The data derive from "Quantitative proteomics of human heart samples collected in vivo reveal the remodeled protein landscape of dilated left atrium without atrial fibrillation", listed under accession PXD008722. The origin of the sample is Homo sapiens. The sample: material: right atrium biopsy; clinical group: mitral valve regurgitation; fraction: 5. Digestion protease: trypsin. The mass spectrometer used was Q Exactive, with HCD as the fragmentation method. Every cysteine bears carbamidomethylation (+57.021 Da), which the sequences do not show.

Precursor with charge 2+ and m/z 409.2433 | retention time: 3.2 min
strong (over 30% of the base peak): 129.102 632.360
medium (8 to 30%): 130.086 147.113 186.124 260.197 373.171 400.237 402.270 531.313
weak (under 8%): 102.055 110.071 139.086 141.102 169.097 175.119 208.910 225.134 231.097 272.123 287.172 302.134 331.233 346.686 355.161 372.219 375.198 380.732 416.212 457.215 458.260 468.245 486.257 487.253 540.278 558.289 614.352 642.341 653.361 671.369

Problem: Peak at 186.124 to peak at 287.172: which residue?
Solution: Peak-to-peak difference 101.048; matches threonine (T), residue mass 101.048.

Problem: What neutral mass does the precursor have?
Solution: The neutral mass is 816.472 Da, from (m/z − 1.00728) × 2.

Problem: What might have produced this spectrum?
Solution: GKTEAAIK [0.99]

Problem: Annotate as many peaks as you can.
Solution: 102.055 imm E, 129.102 y1-H2O, 130.086 y1-NH3, 147.113 y1, 169.097 b2-NH3, 186.124 b2, 231.097 TE internal, 260.197 y2, 272.123 EAA internal, 287.172 b3, 302.134 TEA internal, 331.233 y3, 372.219 y7-NH3++, 373.171 TEAA internal, 380.732 y7++, 400.237 prec-H2O++, 402.270 y4, 416.212 b4, 487.253 b5, 531.313 y5, 540.278 b6-H2O, 558.289 b6, 614.352 y6-H2O, 632.360 y6, 653.361 b7-H2O, 671.369 b7

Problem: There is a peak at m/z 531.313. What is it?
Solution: The peak at m/z 531.313 is the ion y5, which here means the last 5 residues (EAAIK), charge 1+.

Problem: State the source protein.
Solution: Protein Niban 1 (NIBAN1, Q9BZQ8), residues 19 to 26.

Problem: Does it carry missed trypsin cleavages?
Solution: 1, namely after K2.

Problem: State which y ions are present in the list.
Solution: y1, y2, y3, y4, y5, y6 and y7.